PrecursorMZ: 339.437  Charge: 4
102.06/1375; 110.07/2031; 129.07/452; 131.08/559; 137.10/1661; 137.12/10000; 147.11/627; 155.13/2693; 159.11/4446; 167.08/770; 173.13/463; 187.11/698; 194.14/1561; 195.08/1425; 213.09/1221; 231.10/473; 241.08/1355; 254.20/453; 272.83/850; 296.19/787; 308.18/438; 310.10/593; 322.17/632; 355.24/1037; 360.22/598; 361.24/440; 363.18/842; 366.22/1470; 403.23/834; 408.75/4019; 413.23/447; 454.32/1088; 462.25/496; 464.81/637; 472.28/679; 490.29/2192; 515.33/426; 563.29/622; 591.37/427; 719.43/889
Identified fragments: 155.13 = y1 +K[Label:13C(6)15N(2)]; 254.20 = y2 +V; 355.24 = y3 +T; 454.32 = y4 +V; 591.37 = y5 +H; 296.19 = y5(2+); 719.43 = y7 +GA; 360.22 = y7(2+); 408.75 = y8(2+) +P; 272.83 = y8(3+); 366.22 = y11(3+) +SGK[Label:13C(6)15N(2)]; 137.12 = y1-18; 241.08 = b2-18; 102.06 = a1; 231.10 = a2; 363.18 = int(PGAH); 462.25 = int(PGAHV); 563.29 = int(PGAHVT); 110.07 = immonium H
First choice: EESGK[Label:13C(6)15N(2)]PGAHVTVK[Label:13C(6)15N(2)]
Confidence: 99%
PTMs: a heavy SILAC label on K5 and a heavy SILAC label on K13
Molecular formula: C45[13C]12H95N13[15N]4O20
Monoisotopic mass: 1353.7223 Da
Share of listed intensity explained: 60%
Bonds covered: 8 of 12
Source protein: Heterogeneous nuclear ribonucleoproteins A2/B1 (HNRNPA2B1, P22626)
Organism: Homo sapiens

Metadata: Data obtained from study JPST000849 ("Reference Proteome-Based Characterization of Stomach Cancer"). Sampled organism(s): Homo sapiens. Sample details: strain: SNU-1; material: cells; health: stomach cancer; fraction: fraction 7. Protease used: trypsin. Peptides were fragmented with HCD and the spectra were recorded on Q Exactive.